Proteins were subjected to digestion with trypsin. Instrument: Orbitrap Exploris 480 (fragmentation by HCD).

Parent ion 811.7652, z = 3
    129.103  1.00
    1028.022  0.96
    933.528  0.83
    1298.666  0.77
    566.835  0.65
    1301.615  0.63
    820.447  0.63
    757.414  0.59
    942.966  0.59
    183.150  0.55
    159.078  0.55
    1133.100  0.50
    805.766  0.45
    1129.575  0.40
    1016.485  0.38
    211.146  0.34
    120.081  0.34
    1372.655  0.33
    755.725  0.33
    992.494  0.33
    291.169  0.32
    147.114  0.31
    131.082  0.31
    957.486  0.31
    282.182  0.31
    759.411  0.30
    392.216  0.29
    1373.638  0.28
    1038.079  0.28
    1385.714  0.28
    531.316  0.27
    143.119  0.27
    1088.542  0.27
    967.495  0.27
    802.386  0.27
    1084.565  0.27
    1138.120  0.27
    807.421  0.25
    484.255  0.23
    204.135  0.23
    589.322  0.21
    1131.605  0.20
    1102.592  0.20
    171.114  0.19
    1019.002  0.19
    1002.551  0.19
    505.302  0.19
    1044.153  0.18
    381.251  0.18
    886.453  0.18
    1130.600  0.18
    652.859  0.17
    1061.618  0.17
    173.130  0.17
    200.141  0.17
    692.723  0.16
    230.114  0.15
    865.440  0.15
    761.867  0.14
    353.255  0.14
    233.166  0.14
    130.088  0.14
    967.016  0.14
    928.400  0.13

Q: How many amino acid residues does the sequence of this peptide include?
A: 24 residues long.

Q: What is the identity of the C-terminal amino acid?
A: K, lysine.

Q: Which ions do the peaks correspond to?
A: 147.114 y(1) +K, 204.135 y(2) +G, 291.169 y(3) +S, 392.216 y(4) +T, 505.302 y(5) +L, 820.447 y(8) +DTV, 933.528 y(9) +I, 1061.618 y(10) +K, 531.316 y(10)^2, 566.835 y(11)^2 +A, 652.859 y(13)^2 +GD, 967.016 y(18)^2, 1002.551 y(19)^2 +A, 1038.079 y(20)^2 +A, 1102.592 y(21)^2 +E, 1138.120 y(22)^2 +A, 159.078 b(2) +SA, 230.114 b(3) +A, 1016.485 b(10), 1129.575 b(11) +I, 1301.615 b(13) +GD, 1372.655 b(14) +A, 807.421 b(16)^2 +KI, 129.103 y(1)-H2O, 130.088 y(1)-NH3, 131.082 a(2), 805.766 precursor-H2O^3, 200.141 internal AK

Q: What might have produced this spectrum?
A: SAAEAAMREVIGDAKIDTVLTSGK [99%]
Likely also present: AVPLAVSGAFHSPLMAEPAAELEK, 3+, precursor 812.43. Ions: 171.114 b(2), 381.251 b(4), 589.322 y(5), 757.414 y(7), 886.453 y(8), 1298.666 y(12)